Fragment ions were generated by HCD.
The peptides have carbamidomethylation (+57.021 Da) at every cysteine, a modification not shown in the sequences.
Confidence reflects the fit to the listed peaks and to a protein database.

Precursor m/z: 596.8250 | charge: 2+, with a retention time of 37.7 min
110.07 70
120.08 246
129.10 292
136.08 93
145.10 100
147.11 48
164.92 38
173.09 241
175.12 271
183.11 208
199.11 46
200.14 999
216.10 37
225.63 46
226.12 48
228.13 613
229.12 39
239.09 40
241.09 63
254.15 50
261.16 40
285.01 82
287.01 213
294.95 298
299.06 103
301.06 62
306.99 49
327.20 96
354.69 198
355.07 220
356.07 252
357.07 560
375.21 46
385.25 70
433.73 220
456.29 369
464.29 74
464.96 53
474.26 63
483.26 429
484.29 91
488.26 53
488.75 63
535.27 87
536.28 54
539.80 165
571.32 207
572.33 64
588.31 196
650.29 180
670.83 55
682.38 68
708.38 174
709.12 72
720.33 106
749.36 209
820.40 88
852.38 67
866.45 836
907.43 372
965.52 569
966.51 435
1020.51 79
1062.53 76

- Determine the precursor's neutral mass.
  The m/z less the proton mass (1.00728), all multiplied by 2, is 1191.635 Da.

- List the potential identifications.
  {"NLVGTHDAPIR": "almost certain, 99%"}

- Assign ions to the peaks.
  200.14 (a2); 866.45 (y8); 228.13 (b2); 965.52 (y9); 483.26 (y9(2+)); 456.29 (y4); 175.12 (y1); 433.73 (y8(2+)); 571.32 (y5); 354.69 (y6(2+)); 588.31 (prec-NH3(2+)); 708.38 (y6); 539.80 (y10(2+)); 720.33 (b7-NH3); 327.20 (b3); 385.25 (y3); 110.07 (Imm-H); 474.26 (y9-H2O(2+))

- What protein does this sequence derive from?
  Mitotic checkpoint protein BUB3 (BUB3, O43684), residues 90 to 100.

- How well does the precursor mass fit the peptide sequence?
  By calculation the m/z is 596.8253, which means an error of -0.5 ppm.

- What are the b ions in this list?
  b2 and b3.

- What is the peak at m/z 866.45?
  The ion y8 accounts for m/z 866.45: the last 8 residues (GTHDAPIR), charge 1+.